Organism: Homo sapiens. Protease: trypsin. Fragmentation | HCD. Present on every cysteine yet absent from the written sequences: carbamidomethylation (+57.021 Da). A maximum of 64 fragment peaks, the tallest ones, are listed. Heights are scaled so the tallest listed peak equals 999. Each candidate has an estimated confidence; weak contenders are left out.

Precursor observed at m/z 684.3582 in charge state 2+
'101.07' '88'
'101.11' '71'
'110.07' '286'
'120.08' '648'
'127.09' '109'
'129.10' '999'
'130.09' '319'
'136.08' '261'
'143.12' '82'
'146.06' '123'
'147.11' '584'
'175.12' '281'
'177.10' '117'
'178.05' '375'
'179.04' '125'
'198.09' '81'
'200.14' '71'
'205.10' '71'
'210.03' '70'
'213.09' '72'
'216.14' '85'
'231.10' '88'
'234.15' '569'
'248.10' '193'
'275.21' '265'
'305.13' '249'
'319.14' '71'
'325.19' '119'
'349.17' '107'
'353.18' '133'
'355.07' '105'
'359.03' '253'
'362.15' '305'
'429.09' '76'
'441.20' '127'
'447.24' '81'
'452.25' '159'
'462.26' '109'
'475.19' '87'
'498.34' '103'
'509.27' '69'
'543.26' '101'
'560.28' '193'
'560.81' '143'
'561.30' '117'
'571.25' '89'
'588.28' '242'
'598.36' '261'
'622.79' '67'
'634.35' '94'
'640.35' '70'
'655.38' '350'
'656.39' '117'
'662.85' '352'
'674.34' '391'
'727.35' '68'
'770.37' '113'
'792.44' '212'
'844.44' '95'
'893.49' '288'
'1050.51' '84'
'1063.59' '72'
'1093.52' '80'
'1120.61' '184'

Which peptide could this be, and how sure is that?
{"[Carbamyl]-GFGGITHGPPEKK": "99%"}

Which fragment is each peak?
147.11 → y1 +K
275.21 → y2 +K
598.36 → y5 +PPE
655.38 → y6 +G
792.44 → y7 +H
893.49 → y8 +T
447.24 → y8^2
1063.59 → y10 +GI
1120.61 → y11 +G
560.81 → y11^2
634.35 → y12^2 +F
248.10 → b2 +[Carbamyl]-GF
305.13 → b3 +G
362.15 → b4 +G
770.37 → b8
1093.52 → b11 +PPE
129.10 → y1-H2O
130.09 → y1-NH3
452.25 → internal PPEK
101.11 → imm(K)
110.07 → imm(H)
120.08 → imm(F)